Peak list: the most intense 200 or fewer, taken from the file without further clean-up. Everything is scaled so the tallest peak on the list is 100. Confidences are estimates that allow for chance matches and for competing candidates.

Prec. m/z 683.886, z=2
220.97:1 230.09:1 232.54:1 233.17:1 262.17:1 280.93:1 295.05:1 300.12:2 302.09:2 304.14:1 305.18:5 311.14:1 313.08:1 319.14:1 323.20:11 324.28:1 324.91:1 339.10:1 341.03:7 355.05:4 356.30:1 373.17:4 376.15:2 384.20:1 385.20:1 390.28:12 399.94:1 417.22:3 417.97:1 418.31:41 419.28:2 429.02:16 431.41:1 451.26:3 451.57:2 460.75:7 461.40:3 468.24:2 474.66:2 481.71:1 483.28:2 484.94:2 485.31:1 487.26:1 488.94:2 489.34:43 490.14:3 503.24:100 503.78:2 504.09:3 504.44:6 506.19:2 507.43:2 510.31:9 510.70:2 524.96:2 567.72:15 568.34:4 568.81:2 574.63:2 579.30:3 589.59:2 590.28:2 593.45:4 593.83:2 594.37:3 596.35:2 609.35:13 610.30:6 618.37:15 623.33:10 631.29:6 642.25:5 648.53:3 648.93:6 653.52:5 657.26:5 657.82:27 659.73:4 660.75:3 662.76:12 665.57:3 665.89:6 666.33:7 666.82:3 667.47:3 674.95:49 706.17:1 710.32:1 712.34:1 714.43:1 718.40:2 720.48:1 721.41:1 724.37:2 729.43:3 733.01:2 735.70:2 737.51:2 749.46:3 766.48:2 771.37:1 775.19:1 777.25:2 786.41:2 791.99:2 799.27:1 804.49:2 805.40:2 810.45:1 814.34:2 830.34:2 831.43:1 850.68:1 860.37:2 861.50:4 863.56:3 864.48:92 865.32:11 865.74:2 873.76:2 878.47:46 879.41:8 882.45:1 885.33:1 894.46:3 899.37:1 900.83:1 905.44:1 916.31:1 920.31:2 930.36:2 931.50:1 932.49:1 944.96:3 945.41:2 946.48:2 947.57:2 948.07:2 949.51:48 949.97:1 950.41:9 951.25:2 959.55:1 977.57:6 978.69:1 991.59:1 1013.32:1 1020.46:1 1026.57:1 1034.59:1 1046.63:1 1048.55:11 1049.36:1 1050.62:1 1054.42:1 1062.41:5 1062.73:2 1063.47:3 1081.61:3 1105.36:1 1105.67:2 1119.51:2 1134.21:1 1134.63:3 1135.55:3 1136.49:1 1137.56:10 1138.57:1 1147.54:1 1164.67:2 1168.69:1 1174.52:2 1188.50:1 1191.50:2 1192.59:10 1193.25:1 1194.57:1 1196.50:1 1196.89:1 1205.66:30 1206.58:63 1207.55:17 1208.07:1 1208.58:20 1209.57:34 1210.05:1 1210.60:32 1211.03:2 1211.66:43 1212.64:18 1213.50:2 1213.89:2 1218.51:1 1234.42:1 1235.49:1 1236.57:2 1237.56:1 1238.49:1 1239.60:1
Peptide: (tmtpro)-LAPYDIAGSR
Reliability: almost certain
Formula: C55[13C]7H100N14[15N]2O18
Bond coverage: 8 of 9
From protein: Argininosuccinate lyase (argH, A0A291Q4E4)
Observed mass: 1365.757 Da
Order taken from the database: P3-Y4
Assignments: y(5) 503.24, b(5) 864.48, p-H2O++ 674.95, y(9) 949.51, y(8) 878.47, b(2) 489.34, b(1) 418.31, y(6) 618.37, a(1) or y(4) 390.28, b(5) 13C 865.32, b(7) 1048.55, b(9) 1192.59, y(8) 13C 879.41, b(6) 977.57, y(8)-NH3 861.50, b(3)-H2O 568.34, y(4)-NH3 373.17, a(2) 461.40, b(4) 749.46, b(1) 13C 419.28, b(8) 1105.67, b(7) 13C 1049.36, b(6) 13C 978.69

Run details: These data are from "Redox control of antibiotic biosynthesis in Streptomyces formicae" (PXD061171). Derived from Streptomyces formicae. Experimental condition: material: whole-cell biomass; medium: SFM agar; time: 5 days growth. The peptides come from proteins digested with trypsin. Instrument: Orbitrap Eclipse, CID. MS2 resolution: low (0.5 m/z tolerance).